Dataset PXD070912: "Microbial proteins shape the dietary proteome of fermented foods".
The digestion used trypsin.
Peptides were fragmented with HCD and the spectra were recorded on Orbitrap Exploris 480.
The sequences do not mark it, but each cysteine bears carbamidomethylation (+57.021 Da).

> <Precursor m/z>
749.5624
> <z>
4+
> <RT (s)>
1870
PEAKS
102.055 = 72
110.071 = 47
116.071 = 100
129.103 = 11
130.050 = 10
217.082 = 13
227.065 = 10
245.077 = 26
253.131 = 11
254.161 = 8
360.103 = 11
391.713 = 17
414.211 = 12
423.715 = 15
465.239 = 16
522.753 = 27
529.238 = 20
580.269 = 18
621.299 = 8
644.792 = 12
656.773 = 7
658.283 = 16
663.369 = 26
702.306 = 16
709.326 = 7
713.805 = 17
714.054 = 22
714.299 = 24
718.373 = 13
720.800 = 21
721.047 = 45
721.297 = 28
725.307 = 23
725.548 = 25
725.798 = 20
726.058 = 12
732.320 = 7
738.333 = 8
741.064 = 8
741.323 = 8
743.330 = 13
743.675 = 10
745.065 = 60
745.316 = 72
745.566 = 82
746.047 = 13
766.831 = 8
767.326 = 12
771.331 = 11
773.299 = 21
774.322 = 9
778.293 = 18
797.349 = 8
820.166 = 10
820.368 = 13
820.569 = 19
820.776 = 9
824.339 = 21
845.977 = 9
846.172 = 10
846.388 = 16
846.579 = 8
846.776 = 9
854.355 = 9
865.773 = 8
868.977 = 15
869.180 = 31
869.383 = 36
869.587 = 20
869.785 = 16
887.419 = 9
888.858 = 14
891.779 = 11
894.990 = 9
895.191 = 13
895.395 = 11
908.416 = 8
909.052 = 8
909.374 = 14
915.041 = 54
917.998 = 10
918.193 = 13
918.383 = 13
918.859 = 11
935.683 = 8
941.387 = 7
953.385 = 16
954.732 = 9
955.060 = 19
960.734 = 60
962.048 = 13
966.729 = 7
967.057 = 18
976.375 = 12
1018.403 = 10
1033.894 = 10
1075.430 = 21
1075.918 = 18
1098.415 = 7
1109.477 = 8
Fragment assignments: y1 = 116.071 | y2 = 253.131 | y5 = 621.299 | y6 = 718.373 | y7^2+ = 423.715 | y14^2+ = 854.355 | y15^2+ = 918.859 | y16^2+ = 976.375 | y17^2+ = 1033.894 | y18^2+ = 1098.415 | y19^3+ = 778.293 | b2 = 254.161 | b6 = 663.369 | b8^2+ = 465.239 | b9^2+ = 522.753 | b10^2+ = 580.269 | b11^2+ = 644.792 | b12^2+ = 702.306 | b13^2+ = 766.831 | b14^2+ = 824.339 | b15^2+ = 888.858 | b16^2+ = 953.385 | b18^2+ = 1075.430 | b23^3+ = 915.041 | b24^3+ = 960.734 | b7-H2O^2+ = 391.713 | precursor-H2O^4+ = 745.065 | precursor-NH3^4+ = 745.316 | int(EDD) = 360.103 | imm. E = 102.055 | imm. H = 110.071 | precursor-NH3^4+ 13C = 745.566 | b13^2+ 13C = 767.326
Rank 1: RPSHGKHEDDEDEDEEEDQPRPDHP
Match probability: 98%
Elemental formula: C120H175N39O52
Monoisotopic mass: 2994.2248 Da
Mass error: -1.4 ppm
Explained intensity: 49%
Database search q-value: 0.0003
Termini: one end was not made by the enzyme
Order not shown by the fragments: R1-P2, S3-K6, E17-D18, R21-D23